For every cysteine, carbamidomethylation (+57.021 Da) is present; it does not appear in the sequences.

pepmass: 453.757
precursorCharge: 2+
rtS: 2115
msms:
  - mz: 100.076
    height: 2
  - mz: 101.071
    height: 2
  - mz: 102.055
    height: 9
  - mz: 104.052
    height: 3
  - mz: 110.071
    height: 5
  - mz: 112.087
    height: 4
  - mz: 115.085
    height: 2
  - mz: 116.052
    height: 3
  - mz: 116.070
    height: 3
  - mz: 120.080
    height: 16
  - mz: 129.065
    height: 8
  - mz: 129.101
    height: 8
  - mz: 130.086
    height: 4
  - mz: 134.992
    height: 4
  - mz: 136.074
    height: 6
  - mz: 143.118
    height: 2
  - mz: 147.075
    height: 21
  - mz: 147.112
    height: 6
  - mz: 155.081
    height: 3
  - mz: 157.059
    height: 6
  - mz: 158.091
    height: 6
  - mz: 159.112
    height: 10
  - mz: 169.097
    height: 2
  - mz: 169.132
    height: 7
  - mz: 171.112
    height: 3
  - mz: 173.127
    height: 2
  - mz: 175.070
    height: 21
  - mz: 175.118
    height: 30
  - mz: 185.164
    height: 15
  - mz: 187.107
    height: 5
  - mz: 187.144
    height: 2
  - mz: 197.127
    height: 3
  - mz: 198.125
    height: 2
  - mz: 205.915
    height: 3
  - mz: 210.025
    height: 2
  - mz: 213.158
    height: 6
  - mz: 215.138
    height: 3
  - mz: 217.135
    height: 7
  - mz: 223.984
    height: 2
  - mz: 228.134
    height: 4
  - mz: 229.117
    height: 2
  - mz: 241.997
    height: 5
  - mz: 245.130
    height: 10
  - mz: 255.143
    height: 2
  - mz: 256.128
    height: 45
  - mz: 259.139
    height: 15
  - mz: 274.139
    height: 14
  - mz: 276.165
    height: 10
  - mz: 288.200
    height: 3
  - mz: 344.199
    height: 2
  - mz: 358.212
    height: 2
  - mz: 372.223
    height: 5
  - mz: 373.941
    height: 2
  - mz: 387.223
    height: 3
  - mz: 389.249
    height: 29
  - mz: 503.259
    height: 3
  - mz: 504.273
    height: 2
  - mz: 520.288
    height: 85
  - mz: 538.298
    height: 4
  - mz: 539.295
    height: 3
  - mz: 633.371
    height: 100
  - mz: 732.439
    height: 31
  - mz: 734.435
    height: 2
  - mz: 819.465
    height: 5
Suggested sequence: SSVLMITR, 99%
PTMs: none; Elemental formula: C38H71N11O12S; Calculated monoisotopic mass: 905.5004 Da; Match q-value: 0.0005
Fragment ions:
mz,ion
104.052,immonium M
112.087,immonium R-NH3
147.075,a2
157.059,b2-H2O
158.091,y1-NH3
159.112,int SV-CO
169.097,int SV-H2O
175.070,b2
175.118,y1
185.164,int VL-CO
187.107,int SV
187.144,int IT-CO
197.127,int IT-H2O
213.158,int VL
215.138,int IT
217.135,int LM-CO
245.130,int LM
256.128,b3-H2O
259.139,y2-NH3
274.139,b3
276.165,y2
344.199,int VLM
358.212,y6-NH3²⁺
372.223,y3-NH3
387.223,b4
389.249,y3
503.259,y4-NH3
520.288,y4
633.371,y5
732.439,y6
819.465,y7

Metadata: The protein sample was treated with trypsin for digestion. Data acquired on Q Exactive HF-X.